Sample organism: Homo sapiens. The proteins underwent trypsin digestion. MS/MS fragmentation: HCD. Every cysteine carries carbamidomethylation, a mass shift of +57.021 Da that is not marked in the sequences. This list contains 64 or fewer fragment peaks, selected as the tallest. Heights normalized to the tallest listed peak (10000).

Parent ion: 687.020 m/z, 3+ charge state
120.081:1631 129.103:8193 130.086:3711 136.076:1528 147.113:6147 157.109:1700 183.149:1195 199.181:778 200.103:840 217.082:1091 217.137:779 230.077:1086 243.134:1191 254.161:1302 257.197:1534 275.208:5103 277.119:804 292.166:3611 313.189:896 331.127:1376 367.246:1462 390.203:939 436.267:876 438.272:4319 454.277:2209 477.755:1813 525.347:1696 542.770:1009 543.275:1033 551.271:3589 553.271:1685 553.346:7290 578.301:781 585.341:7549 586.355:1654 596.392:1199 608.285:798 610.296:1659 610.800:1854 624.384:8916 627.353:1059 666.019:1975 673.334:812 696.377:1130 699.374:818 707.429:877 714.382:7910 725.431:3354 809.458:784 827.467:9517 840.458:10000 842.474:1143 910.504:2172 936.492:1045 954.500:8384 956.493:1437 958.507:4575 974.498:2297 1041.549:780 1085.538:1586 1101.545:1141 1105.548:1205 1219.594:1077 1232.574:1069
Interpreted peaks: 120.081 -> Imm-F, 129.103 -> y1-H2O+, 130.086 -> y1-NH3+, 136.076 -> Imm-Y, 147.113 -> y1+, 217.082 -> internal-TD, 230.077 -> internal-DN, 243.134 -> internal-LE, 254.161 -> b2+, 257.197 -> y2-H2O+, 275.208 -> y2+, 277.119 -> internal-EF, 292.166 -> internal-YK, 331.127 -> internal-TDN, 367.246 -> b3+, 390.203 -> internal-LEF, 436.267 -> b4-H2O+, 438.272 -> y3+, 454.277 -> b4+, 477.755 -> b9++, 543.275 -> b10++, 553.271 -> y8++, 553.346 -> b5+, 578.301 -> y9-CH4SO++, 585.341 -> y4+, 596.392 -> a6+, 610.296 -> y9++, 610.800 -> y9++ iso1, 624.384 -> b6+, 673.334 -> b12++, 696.377 -> y5-H2O+, 714.382 -> y5+, 725.431 -> b7+, 809.458 -> y6-H2O+, 827.467 -> y6+, 840.458 -> b8+, 910.504 -> y7-CH4SO+, 936.492 -> b9-H2O+, 954.500 -> b9+, 956.493 -> y7-H2O+, 974.498 -> y7+, 1041.549 -> y8-CH4SO+, 1085.538 -> b10+, 1105.548 -> y8+, 1219.594 -> y9+, 1232.574 -> b11+
Candidate: RPLSVATDNMM[+15.9949]LEFYKK
Probability correct: 0.50
Alternatives: RPLSVATDNM[+15.9949]MLEFYKK (0.35)
The site of the modification is ambiguous.
From protein: Rho GTPase-activating protein 44 (ARHGAP44, Q17R89); Location: 490-506